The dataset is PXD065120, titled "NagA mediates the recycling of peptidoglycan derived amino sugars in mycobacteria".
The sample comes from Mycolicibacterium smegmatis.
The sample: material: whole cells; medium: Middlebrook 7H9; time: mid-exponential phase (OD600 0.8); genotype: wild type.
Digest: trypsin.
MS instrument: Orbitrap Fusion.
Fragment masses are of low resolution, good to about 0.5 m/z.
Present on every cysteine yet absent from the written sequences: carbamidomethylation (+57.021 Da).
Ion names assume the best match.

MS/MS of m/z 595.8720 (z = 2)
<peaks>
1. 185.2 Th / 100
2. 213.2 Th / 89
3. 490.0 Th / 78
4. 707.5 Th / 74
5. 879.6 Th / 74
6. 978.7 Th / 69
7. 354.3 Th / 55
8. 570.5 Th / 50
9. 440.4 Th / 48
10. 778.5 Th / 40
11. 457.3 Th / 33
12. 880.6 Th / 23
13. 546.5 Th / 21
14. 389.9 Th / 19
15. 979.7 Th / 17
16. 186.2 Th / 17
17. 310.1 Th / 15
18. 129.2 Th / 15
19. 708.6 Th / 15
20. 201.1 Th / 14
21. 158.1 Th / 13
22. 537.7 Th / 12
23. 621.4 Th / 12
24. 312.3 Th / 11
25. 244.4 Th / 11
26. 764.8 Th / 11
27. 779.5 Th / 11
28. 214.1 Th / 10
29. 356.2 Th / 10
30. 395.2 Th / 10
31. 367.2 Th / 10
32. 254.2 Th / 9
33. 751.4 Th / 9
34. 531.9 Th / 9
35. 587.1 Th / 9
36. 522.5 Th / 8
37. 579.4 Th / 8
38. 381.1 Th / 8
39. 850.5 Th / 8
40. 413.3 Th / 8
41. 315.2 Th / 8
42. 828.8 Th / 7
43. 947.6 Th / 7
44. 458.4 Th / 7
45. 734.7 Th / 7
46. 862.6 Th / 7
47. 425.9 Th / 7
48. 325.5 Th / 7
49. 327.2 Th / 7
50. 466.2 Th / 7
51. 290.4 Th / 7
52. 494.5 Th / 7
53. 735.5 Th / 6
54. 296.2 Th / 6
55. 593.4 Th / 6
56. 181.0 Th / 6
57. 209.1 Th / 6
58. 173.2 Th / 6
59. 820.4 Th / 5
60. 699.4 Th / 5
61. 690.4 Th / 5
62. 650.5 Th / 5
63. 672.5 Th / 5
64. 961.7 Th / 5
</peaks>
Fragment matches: {"129.2": "y(1)-H2O", "185.2": "a(2)", "213.2": "b(2)", "244.4": "y(2)", "312.3": "b(3)", "354.3": "y(6)^2", "389.9": "y(7)^2", "413.3": "b(4)", "440.4": "y(8)^2", "457.3": "y(4)", "458.4": "y(4)+i", "490.0": "y(9)^2", "546.5": "y(10)^2", "570.5": "y(5)", "587.1": "p-H2O^2", "593.4": "a(6)", "621.4": "b(6)", "690.4": "y(6)-NH3", "707.5": "y(6)", "708.6": "y(6)+i", "734.7": "b(7)", "778.5": "y(7)", "779.5": "y(7)+i", "862.6": "y(8)-NH3", "879.6": "y(8)", "880.6": "y(8)+i", "947.6": "b(9)", "961.7": "y(9)-NH3", "978.7": "y(9)", "979.7": "y(9)+i"}
Best candidate: VIVTAHLGRPK
Confidence in the match: 99%
Molecular formula: C54H95N17O13
Matched intensity: 76%
Taxon: Mycolicibacterium smegmatis
Stretches of unproven order: G8-R9, P10-K11